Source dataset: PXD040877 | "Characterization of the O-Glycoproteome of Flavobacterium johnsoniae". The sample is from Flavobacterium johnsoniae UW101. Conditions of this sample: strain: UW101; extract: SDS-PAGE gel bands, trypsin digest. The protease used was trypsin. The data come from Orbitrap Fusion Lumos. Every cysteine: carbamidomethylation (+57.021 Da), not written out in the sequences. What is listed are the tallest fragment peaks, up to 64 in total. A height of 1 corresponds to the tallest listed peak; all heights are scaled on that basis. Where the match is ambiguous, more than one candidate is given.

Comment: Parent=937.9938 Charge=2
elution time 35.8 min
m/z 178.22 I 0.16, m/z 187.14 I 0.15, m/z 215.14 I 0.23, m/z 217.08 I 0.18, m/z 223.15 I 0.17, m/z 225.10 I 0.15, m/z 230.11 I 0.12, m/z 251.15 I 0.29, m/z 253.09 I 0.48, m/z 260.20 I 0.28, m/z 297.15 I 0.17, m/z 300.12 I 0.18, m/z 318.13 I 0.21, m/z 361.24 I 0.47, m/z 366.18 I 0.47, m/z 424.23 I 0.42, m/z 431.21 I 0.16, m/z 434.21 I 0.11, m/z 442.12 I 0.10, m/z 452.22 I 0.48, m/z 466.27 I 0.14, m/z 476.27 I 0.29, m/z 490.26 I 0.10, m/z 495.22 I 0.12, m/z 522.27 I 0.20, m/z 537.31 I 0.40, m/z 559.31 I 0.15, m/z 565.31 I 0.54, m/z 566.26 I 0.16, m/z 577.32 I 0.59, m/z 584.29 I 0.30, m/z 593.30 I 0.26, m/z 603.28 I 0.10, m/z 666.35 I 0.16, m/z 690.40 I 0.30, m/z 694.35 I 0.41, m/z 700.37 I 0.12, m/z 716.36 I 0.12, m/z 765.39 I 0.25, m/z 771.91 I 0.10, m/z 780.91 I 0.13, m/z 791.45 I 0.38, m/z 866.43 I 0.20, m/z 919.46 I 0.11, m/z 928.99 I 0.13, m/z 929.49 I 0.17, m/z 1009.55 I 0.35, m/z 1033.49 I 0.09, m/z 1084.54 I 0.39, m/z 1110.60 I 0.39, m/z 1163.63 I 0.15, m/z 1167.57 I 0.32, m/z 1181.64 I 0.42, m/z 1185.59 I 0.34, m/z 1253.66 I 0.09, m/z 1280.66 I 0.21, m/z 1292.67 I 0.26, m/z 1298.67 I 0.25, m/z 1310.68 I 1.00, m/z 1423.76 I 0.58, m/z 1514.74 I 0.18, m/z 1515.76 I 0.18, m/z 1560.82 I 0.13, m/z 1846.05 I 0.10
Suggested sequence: AKDHLEATAFTITDTLK
Probability: 99%
Other candidates: none
Modified residues: none | Elemental formula: C83H135N21O28 | Share of listed intensity explained: 90% | Backbone bonds with an ion: 12 of 16 | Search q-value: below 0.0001 | Taxon: Flavobacterium johnsoniae | Residues whose order the peaks leave open: A1-D3, A9-F10, L16-K17
Assignments: int. TI-CO at 187.14, int. TI at 215.14, int. TD at 217.08, int. HL-CO at 223.15, int. DH-CO at 225.10, int. HL at 251.15, int. DH at 253.09, y2 at 260.20, b3-H2O at 297.15, int. TDT-H2O at 300.12, int. TDT at 318.13, y3 at 361.24, int. DHL at 366.18, a4 at 424.23, int. TITD at 431.21, b4-H2O at 434.21, b4 at 452.22, y4 at 476.27, int. DHLE at 495.22, a5 at 537.31, y5-H2O at 559.31, b5 at 565.31, y5 at 577.32, b11-H2O++ at 584.29, b11++ at 593.30, a6 at 666.35, y6 at 690.40, b6 at 694.35, b13++ at 700.37, b7 at 765.39, y14-H2O++ at 771.91, y14++ at 780.91, y7 at 791.45, b8 at 866.43, b9-H2O at 919.46, precursor-H2O++ at 928.99, precursor-NH3++ at 929.49, y9 at 1009.55, b10 at 1084.54, y10 at 1110.60, y11-H2O at 1163.63, b11-H2O at 1167.57, y11 at 1181.64, b11 at 1185.59, b12-H2O at 1280.66, y12-H2O at 1292.67, b12 at 1298.67, y12 at 1310.68, y13 at 1423.76, b14 at 1514.74, y14 at 1560.82